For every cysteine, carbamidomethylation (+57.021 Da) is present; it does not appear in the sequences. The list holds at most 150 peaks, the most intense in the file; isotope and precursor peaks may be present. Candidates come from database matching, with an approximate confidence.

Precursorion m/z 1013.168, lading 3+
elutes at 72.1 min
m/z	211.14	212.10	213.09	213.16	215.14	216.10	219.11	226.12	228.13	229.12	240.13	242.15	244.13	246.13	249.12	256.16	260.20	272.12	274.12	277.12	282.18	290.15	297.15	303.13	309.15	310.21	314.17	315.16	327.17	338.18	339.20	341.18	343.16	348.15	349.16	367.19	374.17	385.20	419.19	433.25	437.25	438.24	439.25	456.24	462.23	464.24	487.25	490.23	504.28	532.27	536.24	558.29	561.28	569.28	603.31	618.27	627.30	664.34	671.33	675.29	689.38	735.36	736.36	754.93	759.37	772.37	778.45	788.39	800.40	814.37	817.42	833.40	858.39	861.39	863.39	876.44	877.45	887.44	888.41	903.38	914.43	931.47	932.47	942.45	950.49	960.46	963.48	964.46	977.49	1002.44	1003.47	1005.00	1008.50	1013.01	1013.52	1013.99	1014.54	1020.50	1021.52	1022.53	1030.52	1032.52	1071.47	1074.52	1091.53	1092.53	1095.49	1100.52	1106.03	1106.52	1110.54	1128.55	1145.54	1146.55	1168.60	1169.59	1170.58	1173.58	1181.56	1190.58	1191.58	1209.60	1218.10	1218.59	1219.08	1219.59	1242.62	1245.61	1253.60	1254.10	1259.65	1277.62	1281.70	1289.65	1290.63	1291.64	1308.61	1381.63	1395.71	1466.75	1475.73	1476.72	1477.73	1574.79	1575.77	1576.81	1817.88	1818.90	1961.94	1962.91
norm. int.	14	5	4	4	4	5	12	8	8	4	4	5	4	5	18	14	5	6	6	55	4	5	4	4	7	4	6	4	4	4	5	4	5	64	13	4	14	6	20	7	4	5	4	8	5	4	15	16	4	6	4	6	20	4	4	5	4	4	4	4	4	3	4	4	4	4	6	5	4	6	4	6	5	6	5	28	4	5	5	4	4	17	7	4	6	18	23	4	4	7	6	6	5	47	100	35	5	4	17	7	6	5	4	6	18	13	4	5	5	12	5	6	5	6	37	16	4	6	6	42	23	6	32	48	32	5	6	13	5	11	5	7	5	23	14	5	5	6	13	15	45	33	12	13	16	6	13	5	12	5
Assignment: FEALAAPGATFGSGWVWVCVNQKGDELK, confident
Formula: C139H205N35O40S; Calculated monoisotopic mass: 3036.4804 Da; Bond coverage: 15 of 27; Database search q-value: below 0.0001; Source protein: Superoxide dismutase (PTTT1_LOCUS13902, A0A8J9S3M0); Precursor neutral mass: 3036.482 Da
Peak annotations: 348.15 b_3, 277.12 b_2, 1475.73 y_12, 1190.58 y_10, 1218.10 y_22^2, 1191.58 y_10 iso1, 1289.65 y_11, 561.28 y_5, 249.12 a_2, 931.47 y_8, 256.16 int. ALA, 1574.79 y_13, 349.16 b_3 iso1, 1817.88 y_15, 1961.94 y_17, 1254.10 y_23^2 iso1, 226.12 int. APG, 1277.62 b_14, 314.17 int. EAL, 532.27 b_5, 260.20 y_2, 1253.60 y_23^2, 327.17 int. PGAT, 297.15 int. AAPG, 240.13 int. AAP, 504.28 a_5, 689.38 y_6, 603.31 b_6

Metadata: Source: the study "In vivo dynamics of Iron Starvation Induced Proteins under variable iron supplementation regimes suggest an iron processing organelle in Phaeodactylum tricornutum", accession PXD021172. Sampled organism(s): Phaeodactylum tricornutum. Cells grown in Mf medium, then 3 days iron-deficient ± 1 µM Ga(III)-DFCH; sonication with digitonin, acetone precipitation, trypsin digestion, ZipTip desalting; nanoLC C18 50 cm, 2 h gradient, Q Exactive Plus, HCD Top20 DDA. Proteins were digested with trypsin. Mass spectrometer used: Q Exactive Plus.